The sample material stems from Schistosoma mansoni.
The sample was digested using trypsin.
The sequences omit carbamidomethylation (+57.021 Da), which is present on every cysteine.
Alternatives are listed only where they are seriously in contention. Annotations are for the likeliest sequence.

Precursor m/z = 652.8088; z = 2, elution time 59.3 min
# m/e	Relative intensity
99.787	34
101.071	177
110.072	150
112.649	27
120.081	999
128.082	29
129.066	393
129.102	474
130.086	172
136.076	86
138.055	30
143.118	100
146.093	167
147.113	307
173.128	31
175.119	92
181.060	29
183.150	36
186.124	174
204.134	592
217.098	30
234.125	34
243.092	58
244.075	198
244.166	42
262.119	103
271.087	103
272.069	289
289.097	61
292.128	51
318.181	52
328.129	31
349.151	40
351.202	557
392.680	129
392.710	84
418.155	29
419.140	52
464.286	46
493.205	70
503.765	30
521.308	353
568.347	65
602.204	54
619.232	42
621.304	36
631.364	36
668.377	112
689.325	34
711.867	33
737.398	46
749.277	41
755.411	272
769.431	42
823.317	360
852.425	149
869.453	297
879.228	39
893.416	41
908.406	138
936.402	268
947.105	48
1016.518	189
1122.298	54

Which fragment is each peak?
y1 +K at 147.113; y2 +G at 204.134; y3 +F at 351.202; y4 +L at 464.286; y5 +G at 521.308; y6 +F at 668.377; y7 +S at 755.411; y8 +N at 869.453; y9 +F at 1016.518; b2 +QC at 289.097; y1-H2O at 129.102; y1-NH3 at 130.086; y2-H2O at 186.124; y7-H2O at 737.398; y8-NH3 at 852.425; b2-H2O at 271.087; b2-NH3 at 272.069; b3-H2O at 418.155; b3-NH3 at 419.140; b5-H2O at 619.232; b7-H2O at 823.317; b8-H2O at 936.402; a1 at 101.071; internal FN-CO at 234.125; internal FN at 262.119; internal SFG at 292.128; internal FGL at 318.181; internal FNS at 349.151; immonium F at 120.081

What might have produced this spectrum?
QCFNSFGLFGK - near certain

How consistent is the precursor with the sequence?
m/z calculated: 652.8082. Resulting error: +0.8 ppm.

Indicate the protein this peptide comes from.
MICOS complex subunit MIC13 (A0AA82N7Y4), residues 86 to 96; it is shared, with other genes numbering 1.

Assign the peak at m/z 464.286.
The identity of the m/z 464.286 peak is y4: the last 4 residues (LFGK), charge 1+.

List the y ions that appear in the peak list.
y1, y2, y3, y4, y5, y6, y7, y8 and y9.